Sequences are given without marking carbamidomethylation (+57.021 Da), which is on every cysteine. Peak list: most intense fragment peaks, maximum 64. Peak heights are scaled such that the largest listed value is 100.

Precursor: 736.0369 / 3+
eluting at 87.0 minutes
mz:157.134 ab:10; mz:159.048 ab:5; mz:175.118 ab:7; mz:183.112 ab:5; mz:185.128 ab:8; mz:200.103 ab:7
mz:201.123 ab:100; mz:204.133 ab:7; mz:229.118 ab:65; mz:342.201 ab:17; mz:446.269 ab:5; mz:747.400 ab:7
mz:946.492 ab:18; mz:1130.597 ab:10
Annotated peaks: 204.133 -> y2+ +GK; 446.269 -> y4+ +NK; 747.400 -> y7+ +TEA; 946.492 -> y9+ +AQ; 1130.597 -> y11+ +AI; 229.118 -> b2+ +DL; 342.201 -> b3+ +L; 201.123 -> a2+; 157.134 -> int(LA-CO); 185.128 -> int(LA); 200.103 -> int(AQ)
Rank 1: DLLAEGDSFGAAIAQTEANKGK
Probability: 90%
Mods: none
Monoisotopic mass: 2205.0913 Da
Bonds covered: 7 of 21
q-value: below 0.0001
Precursor neutral mass: 2205.089 Da
Order taken from the database: D1-L2, A4-A11, A12-I13, A14-Q15, T16-A18, N19-K20, G21-K22

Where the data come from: Sample: Microbacterium sp. LEw-1055. The sample: strain: Viu22. Peptides were generated by digestion with trypsin. Spectra were acquired on Q Exactive HF.